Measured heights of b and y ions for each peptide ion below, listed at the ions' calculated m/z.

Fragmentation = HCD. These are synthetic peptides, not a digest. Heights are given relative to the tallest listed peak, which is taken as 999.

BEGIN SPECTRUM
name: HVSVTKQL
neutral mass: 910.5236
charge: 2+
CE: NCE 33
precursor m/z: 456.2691
#mz	relative abundance	Ion
132.102	170	y1
237.135	999	b2
260.160	140	y2
324.167	150	b3
388.255	100	y3
390.722	220	b7++
423.235	160	b4
489.303	120	y4
524.283	260	b5
652.378	350	b6
675.404	200	y6
774.472	50	y7
END SPECTRUM

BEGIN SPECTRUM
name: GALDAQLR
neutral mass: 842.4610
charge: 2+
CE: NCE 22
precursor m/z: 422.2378
#mz	relative abundance	Ion
129.066	100	b2
175.119	40	y1
242.150	120	b3
288.203	60	y2
357.177	60	b4
358.208	460	y6++
393.727	20	y7++
416.262	110	y3
428.214	30	b5
487.299	400	y4
602.326	999	y5
715.410	350	y6
END SPECTRUM

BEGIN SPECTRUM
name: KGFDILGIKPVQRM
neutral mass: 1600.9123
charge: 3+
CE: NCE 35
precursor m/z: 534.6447
#mz	relative abundance	Ion
150.058	30	y1
186.124	20	b2
306.159	10	y2
315.673	180	y5++
379.721	80	y6++
434.218	80	y3
448.219	50	b4
464.773	40	y8++
521.315	40	y9++
533.286	90	y4
561.303	90	b5
577.858	50	y10++
630.339	999	y5
635.371	50	y11++
674.387	30	b6
708.905	60	y12++
731.409	120	b7
737.416	260	y13++
758.434	160	y6
844.493	150	b8
871.518	30	y7
928.540	150	y8
972.588	20	b9
1041.624	50	y9
END SPECTRUM

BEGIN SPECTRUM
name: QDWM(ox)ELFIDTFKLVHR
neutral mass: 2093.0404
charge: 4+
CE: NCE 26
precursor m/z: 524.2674
#mz	relative abundance	Ion
175.119	20	y1
312.178	10	y2
376.889	10	y9+++
400.250	10	y6++
411.246	30	y3
425.912	40	y10+++
450.774	90	y7++
508.288	300	y8++
564.830	360	y9++
577.208	50	b4
638.364	999	y10++
652.425	30	y5
694.906	70	y11++
706.250	300	b5
759.427	40	y12++
799.494	10	y6
819.334	80	b6
966.403	10	b7
1015.568	10	y8
END SPECTRUM

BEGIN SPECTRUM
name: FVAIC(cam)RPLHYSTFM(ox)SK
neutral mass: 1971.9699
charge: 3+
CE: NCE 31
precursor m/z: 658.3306
#mz	relative abundance	Ion
147.113	60	y1
234.145	90	y2
247.144	400	b2
318.181	170	b3
381.180	80	y3
508.729	40	y8++
528.249	50	y4
547.800	60	b9++
591.296	50	b5
629.296	50	y5
691.848	30	y11++
716.328	140	y6
771.863	200	y12++
796.906	150	b13++
828.405	170	y13++
863.924	999	y14++
879.392	150	y7
913.458	120	y15++
913.939	130	b15++
957.534	90	b8
1016.451	20	y8
1094.593	40	b9
1129.535	10	y9
1226.587	10	y10
END SPECTRUM

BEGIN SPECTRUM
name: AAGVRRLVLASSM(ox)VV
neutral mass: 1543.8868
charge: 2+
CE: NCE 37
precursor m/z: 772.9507
#mz	relative abundance	Ion
118.086	97	y1
143.081	193	b2
200.103	354	b3
217.155	483	y2
362.732	97	b7++
364.190	64	y3
412.267	193	b8++
468.809	161	b9++
504.327	290	b10++
547.843	290	b11++
591.359	999	b12++
611.374	161	b6
623.869	97	y11++
664.877	419	b13++
714.411	97	b14++
1007.647	64	b10
END SPECTRUM

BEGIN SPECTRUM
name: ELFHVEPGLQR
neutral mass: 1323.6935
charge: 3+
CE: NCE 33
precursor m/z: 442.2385
#mz	relative abundance	Ion
175.119	290	y1
285.672	320	y5++
303.178	360	y2
416.262	290	y3
468.257	80	y8++
473.283	869	y4
527.261	40	b4
541.791	30	y9++
570.336	999	y5
598.333	20	y10++
626.330	30	b5
699.378	130	y6
755.372	20	b6
798.447	180	y7
END SPECTRUM

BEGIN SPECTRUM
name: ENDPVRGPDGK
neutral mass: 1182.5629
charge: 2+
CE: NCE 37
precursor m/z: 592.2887
#mz	relative abundance	Ion
147.113	170	y1
204.134	979	y2
244.093	80	b2
319.161	40	y3
359.120	70	b3
413.233	859	y8++
416.214	50	y4
470.746	80	y9++
473.235	190	y5
527.767	100	y10++
629.337	190	y6
711.342	80	b6
728.405	120	y7
768.363	40	b7
825.458	999	y8
865.416	10	b8
940.485	190	y9
980.443	320	b9
1037.465	100	b10
1054.528	30	y10
END SPECTRUM